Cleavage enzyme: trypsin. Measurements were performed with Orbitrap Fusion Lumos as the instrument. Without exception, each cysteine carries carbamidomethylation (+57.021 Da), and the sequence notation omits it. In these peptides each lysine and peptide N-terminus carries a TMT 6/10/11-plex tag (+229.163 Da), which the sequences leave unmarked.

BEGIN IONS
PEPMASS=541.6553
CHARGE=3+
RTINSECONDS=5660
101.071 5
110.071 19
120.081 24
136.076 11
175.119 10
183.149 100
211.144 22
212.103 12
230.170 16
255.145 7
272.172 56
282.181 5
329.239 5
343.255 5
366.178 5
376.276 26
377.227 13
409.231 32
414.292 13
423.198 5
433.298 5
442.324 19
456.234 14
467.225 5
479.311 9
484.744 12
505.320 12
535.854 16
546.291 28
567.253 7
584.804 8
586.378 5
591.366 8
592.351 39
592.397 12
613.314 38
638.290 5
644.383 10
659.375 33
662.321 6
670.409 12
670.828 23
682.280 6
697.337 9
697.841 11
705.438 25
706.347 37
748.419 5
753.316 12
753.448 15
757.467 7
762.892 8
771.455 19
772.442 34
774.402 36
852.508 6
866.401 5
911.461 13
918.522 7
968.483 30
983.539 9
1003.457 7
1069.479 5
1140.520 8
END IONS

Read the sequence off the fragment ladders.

Precursor neutral mass is 1621.944 Da (m/z 541.6553, charge state 3+).

y ladder from the C-terminus, baseline water + proton = 19.018:
y1 376.276: +357.258 = K(+229.16)
y2 505.320: +129.044 = E
y3 592.351: +87.031 = S
y4 705.438: +113.087 = L/I
y5 852.508: +147.070 = F
What is left from the last y ion to MH+: 770.44 = a stretch of undetermined residues

We read the b series from the N-terminus, starting from a proton (1.007):
b2 414.292: +413.285 = perhaps A + L/I, after taking off the terminal +229.16 (order unknown)
b4 670.409: +256.117 = maybe Q + Q
b5 771.455: +101.046 = T
b6 918.522: +147.067 = F

Putting the steps together: [gap 413.285][gap 256.117]TFLSEK. This is not a full sequence. Any L could be I.

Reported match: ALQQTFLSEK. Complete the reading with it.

413.285 Da is (+229.16)-AL, whose residues add up to 413.284.
256.117 Da is QQ, whose residues add up to 256.117.
Total: 1621.945 Da calculated, 1621.944 Da from the precursor.

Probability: 0.98
Peak annotations:
  592.35 y3
  376.28 y1
  705.44 y4
  120.08 imm F
  771.46 b5
  230.17 cleaved tag
  753.45 b5-H2O
  414.29 b2
  505.32 y2
  670.41 b4
  918.52 b6
  852.51 y5
  101.07 imm Q